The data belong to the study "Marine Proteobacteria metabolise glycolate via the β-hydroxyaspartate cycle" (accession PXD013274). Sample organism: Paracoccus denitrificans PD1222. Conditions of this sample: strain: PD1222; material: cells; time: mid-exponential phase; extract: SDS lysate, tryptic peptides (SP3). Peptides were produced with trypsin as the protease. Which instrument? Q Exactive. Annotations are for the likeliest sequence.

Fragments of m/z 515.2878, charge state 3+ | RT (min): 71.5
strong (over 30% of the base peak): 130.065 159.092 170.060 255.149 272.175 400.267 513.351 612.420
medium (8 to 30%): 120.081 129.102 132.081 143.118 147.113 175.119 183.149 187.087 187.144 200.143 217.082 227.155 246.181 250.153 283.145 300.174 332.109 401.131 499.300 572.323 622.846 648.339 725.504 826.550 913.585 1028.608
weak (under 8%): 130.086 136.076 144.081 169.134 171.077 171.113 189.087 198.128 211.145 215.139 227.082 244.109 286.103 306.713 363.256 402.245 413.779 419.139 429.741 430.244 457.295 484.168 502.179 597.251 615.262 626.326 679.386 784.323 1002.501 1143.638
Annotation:
y1	175.119
y2	272.175
y3	400.267
y4	513.351
y5	612.420
y5++	306.713
y6	725.504
y6++	363.256
y7	826.550
y7++	413.779
y8	913.585
y8++	457.295
y9	1028.608
y10	1143.638
y10++	572.323
y11++	622.846
y12++	679.386
b2	300.174
y2-NH3	255.149
int ST-H2O	171.077
int LT-CO	187.144
int ST	189.087
int LT	215.139
int TD	217.082
int TDD	332.109
int TDDS	419.139
immonium W	159.092
Plausible peptides:
#1 WLTDDSTLVLKPR - near certain, 99%
Bond coverage: 12 of 12
From protein: Tol-Pal system protein TolB (tolB, A1AZV4)
Precursor neutral mass: 1542.842 Da